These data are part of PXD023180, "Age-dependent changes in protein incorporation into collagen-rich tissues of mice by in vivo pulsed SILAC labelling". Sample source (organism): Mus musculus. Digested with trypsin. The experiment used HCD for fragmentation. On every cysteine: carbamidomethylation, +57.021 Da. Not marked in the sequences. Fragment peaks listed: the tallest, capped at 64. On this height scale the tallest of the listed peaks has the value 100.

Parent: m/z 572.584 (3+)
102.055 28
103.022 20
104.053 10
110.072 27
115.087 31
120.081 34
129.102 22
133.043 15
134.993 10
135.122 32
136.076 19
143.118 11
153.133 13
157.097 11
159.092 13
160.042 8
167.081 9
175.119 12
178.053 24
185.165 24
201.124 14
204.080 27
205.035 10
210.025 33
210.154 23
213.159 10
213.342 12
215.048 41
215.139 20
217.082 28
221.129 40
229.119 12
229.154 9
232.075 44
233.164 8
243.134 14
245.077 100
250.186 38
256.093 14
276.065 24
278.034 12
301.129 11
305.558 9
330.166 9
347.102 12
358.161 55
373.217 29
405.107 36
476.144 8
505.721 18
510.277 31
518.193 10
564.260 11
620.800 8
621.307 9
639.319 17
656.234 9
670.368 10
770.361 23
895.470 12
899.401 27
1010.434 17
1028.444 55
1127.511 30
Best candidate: ACDELVEEMEHYGK(+6.02)
How sure: very strong
Theoretical neutral mass: 1714.7274 Da
Explained intensity: 47%
Bond coverage: 12 of 13
Protein: Procollagen-lysine,2-oxoglutarate 5-dioxygenase 2 (Plod2, Q9R0B9)
Ion assignments:
102.055 28 Imm-E
103.022 20 ?
104.053 10 Imm-M
110.072 27 Imm-H
115.087 31 ?
120.081 34 ?
129.102 22 ?
133.043 15 Imm-C(cam)
134.993 10 ?
135.122 32 y(1)-H2O
136.076 19 Imm-Y
143.118 11 ?
153.133 13 y(1)
157.097 11 ?
159.092 13 ?
160.042 8 ?
167.081 9 ?
175.119 12 ?
178.053 24 ?
185.165 24 ?
201.124 14 ?
204.080 27 a(2)
205.035 10 ?
210.025 33 ?
210.154 23 y(2)
213.159 10 ?
213.342 12 ?
215.048 41 ?
215.139 20 ?
217.082 28 ?
221.129 40 ?
229.119 12 ?
229.154 9 ?
232.075 44 b(2)
233.164 8 ?
243.134 14 ?
245.077 100 ?
250.186 38 ?
256.093 14 ?
276.065 24 ?
278.034 12 ?
301.129 11 ?
305.558 9 ?
330.166 9 ?
347.102 12 b(3)
358.161 55 internal DEL
373.217 29 y(3)
405.107 36 internal CDE
476.144 8 b(4)
505.721 18 y(8)-H2O++
510.277 31 y(4)
518.193 10 internal CDEL
564.260 11 y(9)++
620.800 8 y(10)++
621.307 9 y(5)-H2O
639.319 17 y(5)
656.234 9 ?
670.368 10 ?
770.361 23 y(6)
895.470 12 ?
899.401 27 y(7)
1010.434 17 y(8)-H2O
1028.444 55 y(8)
1127.511 30 y(9)